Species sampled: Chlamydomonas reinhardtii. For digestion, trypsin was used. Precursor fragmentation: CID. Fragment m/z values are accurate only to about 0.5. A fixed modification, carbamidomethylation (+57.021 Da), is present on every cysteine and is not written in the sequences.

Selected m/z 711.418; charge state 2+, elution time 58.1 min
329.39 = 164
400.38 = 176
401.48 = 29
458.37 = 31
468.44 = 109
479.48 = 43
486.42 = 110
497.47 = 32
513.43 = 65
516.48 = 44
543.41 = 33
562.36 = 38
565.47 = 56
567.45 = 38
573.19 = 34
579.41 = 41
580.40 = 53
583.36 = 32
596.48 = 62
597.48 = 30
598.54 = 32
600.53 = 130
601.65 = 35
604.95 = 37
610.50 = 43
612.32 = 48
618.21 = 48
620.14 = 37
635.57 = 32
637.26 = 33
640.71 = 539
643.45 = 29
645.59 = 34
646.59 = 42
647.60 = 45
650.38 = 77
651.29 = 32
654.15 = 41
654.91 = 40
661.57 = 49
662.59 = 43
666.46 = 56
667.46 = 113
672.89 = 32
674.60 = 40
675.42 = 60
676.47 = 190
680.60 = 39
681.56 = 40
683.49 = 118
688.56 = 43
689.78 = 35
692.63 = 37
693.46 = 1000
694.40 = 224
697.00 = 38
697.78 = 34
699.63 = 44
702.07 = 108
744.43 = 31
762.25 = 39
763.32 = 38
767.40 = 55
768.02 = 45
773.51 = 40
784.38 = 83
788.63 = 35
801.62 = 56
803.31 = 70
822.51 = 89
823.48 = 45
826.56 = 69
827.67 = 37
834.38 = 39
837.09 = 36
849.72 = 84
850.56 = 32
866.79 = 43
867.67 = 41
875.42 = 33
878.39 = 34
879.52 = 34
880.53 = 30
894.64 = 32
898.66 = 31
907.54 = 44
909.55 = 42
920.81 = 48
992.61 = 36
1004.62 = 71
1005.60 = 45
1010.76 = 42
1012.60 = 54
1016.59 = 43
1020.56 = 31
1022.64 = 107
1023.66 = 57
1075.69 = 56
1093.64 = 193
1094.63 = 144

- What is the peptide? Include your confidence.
  AAPGLWLLSLAPGR (0.99)

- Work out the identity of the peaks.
  640.71 = y12²⁺ | 1093.64 = b11 | 400.38 = y4 | 329.39 = y3 | 1094.63 = b11 isotope | 600.53 = y6 | 1022.64 = b10 | 822.51 = b8 | 826.56 = y8 | 513.43 = y5 | 596.48 = b6 | 1023.66 = b10 isotope | 1075.69 = b11-H2O | 1012.60 = y9 | 823.48 = b8 isotope | 909.55 = b9 | 827.67 = y8 isotope | 601.65 = y6 isotope | 597.48 = b6 isotope | 401.48 = y4 isotope